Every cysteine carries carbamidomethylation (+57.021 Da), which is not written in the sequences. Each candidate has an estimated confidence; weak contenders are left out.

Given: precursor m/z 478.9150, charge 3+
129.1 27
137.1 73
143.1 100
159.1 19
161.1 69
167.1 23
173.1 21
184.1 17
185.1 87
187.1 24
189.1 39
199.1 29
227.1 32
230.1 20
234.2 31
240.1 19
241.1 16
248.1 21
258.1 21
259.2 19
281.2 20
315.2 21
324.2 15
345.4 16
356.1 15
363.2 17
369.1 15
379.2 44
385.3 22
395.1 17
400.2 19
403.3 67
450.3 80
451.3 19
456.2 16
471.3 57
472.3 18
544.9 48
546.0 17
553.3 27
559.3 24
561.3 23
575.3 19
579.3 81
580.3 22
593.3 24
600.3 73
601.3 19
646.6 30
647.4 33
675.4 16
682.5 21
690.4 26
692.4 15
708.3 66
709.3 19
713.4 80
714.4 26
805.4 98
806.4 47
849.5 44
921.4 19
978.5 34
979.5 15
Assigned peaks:
m/z 185.1: y1+ +R(+10)
m/z 400.2: y3+ +TN
m/z 471.3: y4+ +A
m/z 600.3: y5+ +E
m/z 713.4: y6+ +L
m/z 849.5: y7+ +K(+8)
m/z 978.5: y8+ +E
m/z 682.5: y12++
m/z 143.1: b2+ +AA
m/z 167.1: y1-H2O+
m/z 472.3: y4+ isotope
m/z 601.3: y5+ isotope
m/z 714.4: y6+ isotope
m/z 979.5: y8+ isotope
Likeliest peptide: AAGEQEK(+8)LEATNR(+10) (almost certain, 99%)
Formula: C45[13C]12H97N13[15N]6O23 | Precursor error: +0.2 ppm | Explained intensity: 29% | Cleavages seen: 9 of 12 | Taxon: Homo sapiens | Neutral mass: 1433.723 Da | Stretches of unproven order: G3-Q5, T11-N12

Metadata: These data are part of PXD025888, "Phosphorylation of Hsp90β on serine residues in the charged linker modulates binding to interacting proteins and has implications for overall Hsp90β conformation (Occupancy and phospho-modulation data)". Sample source (organism): Homo sapiens. Measurements were performed with Orbitrap Fusion as the instrument. Expect fragment mass errors of up to 0.5 m/z.